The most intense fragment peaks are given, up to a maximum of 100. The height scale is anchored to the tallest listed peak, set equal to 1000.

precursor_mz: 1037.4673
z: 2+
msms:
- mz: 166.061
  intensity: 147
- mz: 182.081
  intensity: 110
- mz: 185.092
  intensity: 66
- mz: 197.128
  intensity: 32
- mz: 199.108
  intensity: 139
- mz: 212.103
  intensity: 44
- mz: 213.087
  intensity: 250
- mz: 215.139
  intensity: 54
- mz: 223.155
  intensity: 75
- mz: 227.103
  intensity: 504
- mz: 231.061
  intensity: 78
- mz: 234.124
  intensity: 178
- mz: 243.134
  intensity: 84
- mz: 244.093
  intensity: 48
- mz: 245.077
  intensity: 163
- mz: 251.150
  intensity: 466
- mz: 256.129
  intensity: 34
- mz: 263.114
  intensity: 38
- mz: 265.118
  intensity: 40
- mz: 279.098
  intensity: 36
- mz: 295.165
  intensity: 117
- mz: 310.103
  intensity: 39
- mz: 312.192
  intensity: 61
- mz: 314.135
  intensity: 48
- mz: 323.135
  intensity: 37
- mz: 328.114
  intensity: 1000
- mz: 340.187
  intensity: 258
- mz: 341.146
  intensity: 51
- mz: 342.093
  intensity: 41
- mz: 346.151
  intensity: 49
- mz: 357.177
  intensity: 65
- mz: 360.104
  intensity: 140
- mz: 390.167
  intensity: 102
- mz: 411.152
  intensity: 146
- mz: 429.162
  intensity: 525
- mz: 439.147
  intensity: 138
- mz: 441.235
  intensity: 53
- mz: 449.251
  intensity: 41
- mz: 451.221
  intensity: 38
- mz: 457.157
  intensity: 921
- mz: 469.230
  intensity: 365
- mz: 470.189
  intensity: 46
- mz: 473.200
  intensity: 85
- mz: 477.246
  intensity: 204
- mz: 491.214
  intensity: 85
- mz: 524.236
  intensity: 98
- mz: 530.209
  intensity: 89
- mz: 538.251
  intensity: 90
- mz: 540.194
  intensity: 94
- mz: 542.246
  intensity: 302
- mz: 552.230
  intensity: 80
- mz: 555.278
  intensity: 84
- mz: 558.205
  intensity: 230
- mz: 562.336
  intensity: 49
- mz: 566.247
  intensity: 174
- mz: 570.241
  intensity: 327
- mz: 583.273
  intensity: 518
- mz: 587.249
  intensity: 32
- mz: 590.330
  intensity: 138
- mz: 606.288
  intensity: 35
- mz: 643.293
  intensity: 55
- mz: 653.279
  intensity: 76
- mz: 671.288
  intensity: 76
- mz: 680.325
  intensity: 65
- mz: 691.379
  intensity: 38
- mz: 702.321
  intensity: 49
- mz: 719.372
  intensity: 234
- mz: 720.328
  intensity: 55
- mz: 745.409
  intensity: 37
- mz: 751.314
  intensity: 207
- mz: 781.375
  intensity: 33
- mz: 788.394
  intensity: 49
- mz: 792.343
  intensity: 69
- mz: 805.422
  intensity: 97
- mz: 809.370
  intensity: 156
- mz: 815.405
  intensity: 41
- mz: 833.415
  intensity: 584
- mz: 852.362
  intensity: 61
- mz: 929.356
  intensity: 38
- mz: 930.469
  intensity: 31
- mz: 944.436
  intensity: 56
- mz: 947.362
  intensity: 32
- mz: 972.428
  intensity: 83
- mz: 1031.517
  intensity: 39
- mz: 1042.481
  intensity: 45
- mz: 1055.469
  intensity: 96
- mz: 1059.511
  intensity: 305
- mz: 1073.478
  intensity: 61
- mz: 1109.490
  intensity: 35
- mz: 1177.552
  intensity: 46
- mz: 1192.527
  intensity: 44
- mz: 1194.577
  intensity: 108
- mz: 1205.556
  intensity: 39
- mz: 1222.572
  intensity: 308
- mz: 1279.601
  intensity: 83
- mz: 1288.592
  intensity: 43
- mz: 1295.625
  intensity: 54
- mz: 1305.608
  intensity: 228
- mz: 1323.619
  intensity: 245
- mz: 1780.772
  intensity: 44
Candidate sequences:
  IHPEIENPEYTPDDELY 99%
Molecular formula: C93H132N20O34
Theoretical neutral mass: 2072.9215 Da
Bonds covered: 11 of 16
Source protein: Calreticulin (crt-1, P27798)
Location: 285-301
Order taken from the database: I1-H2, P3-E4, P12-E15
What each peak is:
mz,ion
182.081,y1
223.155,a2
251.150,b2
295.165,y2
314.135,int TPD
323.135,int ENP-H2O
328.114,int PDD
340.187,int PEI
341.146,int ENP
342.093,int DDE-H2O
357.177,int IEN
360.104,int DDE
390.167,int PEY
429.162,int TPDD
449.251,a4
457.157,int PDDE
469.230,int PEIE
470.189,int ENPE
477.246,b4
491.214,int PEYT
562.336,a5
570.241,int PDDEL
583.273,int PEIEN
590.330,b5
680.325,int PEIENP
691.379,a6
702.321,b12-NH3++
719.372,b6
751.314,y6
805.422,a7
815.405,b7-H2O
833.415,b7
852.362,y7
930.469,b8
1031.517,a9
1042.481,b9-NH3
1059.511,b9
1194.577,a10
1205.556,b10-NH3
1222.572,b10
1295.625,a11
1305.608,b11-H2O
1323.619,b11

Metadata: This one is from Caenorhabditis elegans. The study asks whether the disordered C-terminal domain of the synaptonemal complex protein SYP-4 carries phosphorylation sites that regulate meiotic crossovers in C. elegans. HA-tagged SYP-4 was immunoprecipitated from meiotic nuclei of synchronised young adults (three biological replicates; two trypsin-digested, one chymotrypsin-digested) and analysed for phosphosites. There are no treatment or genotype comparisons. Recorded for this sample: strain: syp-4::ha(ie29); gfp::cosa-1(meIs8); genotype: HA-tagged SYP-4, GFP-tagged COSA-1; material: meiotic nuclei from germline; time: young adult (48 hours after L1); medium: peptone-enriched nematode growth medium with E. coli OP50; treatment: bait: anti-HA antibody (SYP-4::HA); extract: anti-HA immunoprecipitation, in-gel digestion. The protein sample was treated with chymotrypsin for digestion.